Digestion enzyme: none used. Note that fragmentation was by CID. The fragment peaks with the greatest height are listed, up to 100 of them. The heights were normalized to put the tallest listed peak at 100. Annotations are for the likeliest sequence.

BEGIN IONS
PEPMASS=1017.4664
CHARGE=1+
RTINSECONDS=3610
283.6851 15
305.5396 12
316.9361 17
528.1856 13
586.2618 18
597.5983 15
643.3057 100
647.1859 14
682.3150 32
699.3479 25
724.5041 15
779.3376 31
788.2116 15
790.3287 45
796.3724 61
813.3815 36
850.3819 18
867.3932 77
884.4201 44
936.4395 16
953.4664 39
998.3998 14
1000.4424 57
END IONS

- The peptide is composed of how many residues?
  9 residues long.

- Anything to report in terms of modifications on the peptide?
  Yes, report oxidation on M3.

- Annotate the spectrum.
  b5 = 586.26; y6 = 643.31; b6-NH3 = 682.32; b6 = 699.35; y7 = 790.33; b7-NH3 = 796.37; b7 = 813.38; b8-NH3 = 867.39; b8 = 884.42; p-CH4SO = 953.47; p-NH3 = 1000.44

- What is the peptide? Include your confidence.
  1) LNM[Oxidation]PNLNAD, probability 99%